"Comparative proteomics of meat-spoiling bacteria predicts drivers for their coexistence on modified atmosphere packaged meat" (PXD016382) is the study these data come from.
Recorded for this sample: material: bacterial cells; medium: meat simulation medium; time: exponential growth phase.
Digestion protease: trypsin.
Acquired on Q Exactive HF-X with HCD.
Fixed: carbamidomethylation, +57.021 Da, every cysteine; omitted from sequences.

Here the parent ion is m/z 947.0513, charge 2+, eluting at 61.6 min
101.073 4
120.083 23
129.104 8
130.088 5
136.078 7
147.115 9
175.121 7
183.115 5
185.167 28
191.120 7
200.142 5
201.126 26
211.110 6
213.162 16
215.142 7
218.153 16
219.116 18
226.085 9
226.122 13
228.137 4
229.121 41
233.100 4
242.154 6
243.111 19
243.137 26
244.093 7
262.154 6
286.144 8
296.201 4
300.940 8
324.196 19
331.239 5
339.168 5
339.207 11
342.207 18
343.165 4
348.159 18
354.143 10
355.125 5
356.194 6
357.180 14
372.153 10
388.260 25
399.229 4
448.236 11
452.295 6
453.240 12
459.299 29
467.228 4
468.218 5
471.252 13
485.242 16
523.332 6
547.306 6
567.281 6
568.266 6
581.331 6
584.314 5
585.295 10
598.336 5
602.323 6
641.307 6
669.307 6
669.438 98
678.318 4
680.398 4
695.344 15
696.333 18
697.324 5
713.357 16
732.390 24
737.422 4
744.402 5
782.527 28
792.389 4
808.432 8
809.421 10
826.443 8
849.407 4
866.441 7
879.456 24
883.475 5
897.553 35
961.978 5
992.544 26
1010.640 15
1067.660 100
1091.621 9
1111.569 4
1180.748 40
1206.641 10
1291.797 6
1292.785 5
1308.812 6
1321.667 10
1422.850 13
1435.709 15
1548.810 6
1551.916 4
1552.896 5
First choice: EVLENQLGLDIPIAGLAK
Confidence: 99%
Other possibilities: none found
Mods: none
Elemental formula: C85H145N21O27
Monoisotopic mass: 1892.0619 Da
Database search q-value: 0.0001
Source protein: UvrABC system protein C (uvrC, A0AAW9JUW2)
Residues the ladder does not order: E1-V2, P12-I13
Peak identities:
- immonium Q, 101.073
- y_1-18, 129.104
- y_1-17, 130.088
- y_1, 147.115
- VL-28 internal, 185.167
- y_2-18, 200.142
- a_2, 201.126
- b_2-18, 211.110
- VL internal, 213.162
- LE-28 internal, 215.142
- y_2, 218.153
- b_2, 229.121
- QL internal, 242.154
- NQ internal, 243.111
- LE internal, 243.137
- GLD internal, 286.144
- b_3-18, 324.196
- y_3, 331.239
- LEN-18 internal, 339.168
- PIAG internal, 339.207
- b_3, 342.207
- LEN internal, 357.180
- y_4, 388.260
- LGLD internal, 399.229
- PIAGL internal, 452.295
- b_4-18, 453.240
- y_5, 459.299
- b_4, 471.252
- LENQ internal, 485.242
- PIAGLA internal, 523.332
- b_5-18, 567.281
- b_5-17, 568.266
- b_5, 585.295
- y_7, 669.438
- b_6-18, 695.344
- b_6-17, 696.333
- b_6, 713.357
- y_8, 782.527
- b_7-18, 808.432
- b_7-17, 809.421
- b_7, 826.443
- b_8-17, 866.441
- y_9, 897.553
- y_10, 1010.640
- y_11, 1067.660
- b_10, 1111.569
- y_12, 1180.748
- y_13, 1308.812
- y_14, 1422.850